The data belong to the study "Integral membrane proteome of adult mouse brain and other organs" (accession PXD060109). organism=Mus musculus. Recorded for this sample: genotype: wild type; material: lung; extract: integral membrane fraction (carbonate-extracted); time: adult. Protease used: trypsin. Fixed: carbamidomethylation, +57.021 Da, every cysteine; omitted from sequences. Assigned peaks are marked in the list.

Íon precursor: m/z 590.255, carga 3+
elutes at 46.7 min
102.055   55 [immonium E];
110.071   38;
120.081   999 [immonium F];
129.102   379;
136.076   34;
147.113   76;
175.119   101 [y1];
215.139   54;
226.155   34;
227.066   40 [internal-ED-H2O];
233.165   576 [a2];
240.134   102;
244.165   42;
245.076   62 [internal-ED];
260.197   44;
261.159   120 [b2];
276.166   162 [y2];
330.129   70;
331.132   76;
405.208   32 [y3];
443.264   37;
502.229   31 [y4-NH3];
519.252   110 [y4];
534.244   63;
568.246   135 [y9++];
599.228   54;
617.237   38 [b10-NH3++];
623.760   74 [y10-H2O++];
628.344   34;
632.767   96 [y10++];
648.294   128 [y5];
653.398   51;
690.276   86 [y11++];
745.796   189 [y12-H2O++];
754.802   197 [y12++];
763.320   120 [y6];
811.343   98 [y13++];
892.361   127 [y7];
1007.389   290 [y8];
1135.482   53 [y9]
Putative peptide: FLEDEKDEDENETR
Match confidence: secure, 99%
Modified residues: none; Elemental formula: C72H109N19O33; Calculated mass: 1767.7435 Da; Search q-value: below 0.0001; Protein match: Leucine-rich repeat-containing protein 1 (Lrrc1, Q80VQ1); Position in protein: 460-473; Neutral mass: 1767.743 Da; Stretches of unproven order: none